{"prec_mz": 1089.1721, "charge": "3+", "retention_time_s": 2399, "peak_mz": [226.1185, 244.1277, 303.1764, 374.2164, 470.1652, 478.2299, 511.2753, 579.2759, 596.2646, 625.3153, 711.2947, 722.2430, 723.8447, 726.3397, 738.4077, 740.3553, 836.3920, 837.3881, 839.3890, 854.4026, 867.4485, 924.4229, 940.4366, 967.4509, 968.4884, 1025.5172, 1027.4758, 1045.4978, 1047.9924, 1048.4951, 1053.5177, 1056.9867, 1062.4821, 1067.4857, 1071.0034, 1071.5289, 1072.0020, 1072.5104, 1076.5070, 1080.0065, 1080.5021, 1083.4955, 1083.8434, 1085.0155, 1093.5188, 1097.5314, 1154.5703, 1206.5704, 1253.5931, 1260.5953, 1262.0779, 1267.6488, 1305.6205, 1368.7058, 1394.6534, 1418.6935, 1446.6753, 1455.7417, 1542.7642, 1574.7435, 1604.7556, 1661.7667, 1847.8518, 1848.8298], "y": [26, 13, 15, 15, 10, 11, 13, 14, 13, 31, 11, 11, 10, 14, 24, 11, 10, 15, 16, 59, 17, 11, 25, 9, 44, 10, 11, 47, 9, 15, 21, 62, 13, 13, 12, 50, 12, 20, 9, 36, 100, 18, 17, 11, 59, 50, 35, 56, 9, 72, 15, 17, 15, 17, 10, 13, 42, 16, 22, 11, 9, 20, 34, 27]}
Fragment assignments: y3 = 303.1764; y4 = 374.2164; y5 = 511.2753; y6 = 625.3153; y7 = 738.4077; y8 = 867.4485; y9 = 968.4884; y10 = 1097.5314; y11 = 1260.5953; y12 = 1446.6753; y12^2+ = 723.8447; y13 = 1574.7435; y14 = 1661.7667; y16 = 1847.8518; y16^2+ = 924.4229; y19^2+ = 1093.5188; y21^2+ = 1206.5704; y24^2+ = 1394.6534; b4 = 478.2299; b5 = 579.2759; b6 = 726.3397; b7 = 854.4026; b9 = 1080.5021; b11 = 1305.6205; b12 = 1418.6935; b14 = 1604.7556; b18^2+ = 1085.0155; y22-NH3^2+ = 1262.0779; b7-H2O = 836.3920; b7-NH3 = 837.3881; b9-H2O = 1062.4821; b18-NH3^2+ = 1076.5070; p-NH3^3+ = 1083.4955; internal QP = 226.1185; internal DK = 244.1277
Call: YADKTFQPEPQIGESQWYETEINHAAGR
Assignment confidence: 99%
Modified residues: none
Chemical formula: C145H209N39O48
Monoisotopic mass: 3264.5112 Da
Precursor error: -5.1 ppm
Explained intensity: 61%
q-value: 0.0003
Observed mass: 3264.494 Da
Residues whose order the peaks leave open: Y1-K4, P8-E9, P10-Q11, G13-E14, A26-R28

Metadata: Cleaved with trypsin. Spectra were recorded on Orbitrap Fusion using HCD fragmentation.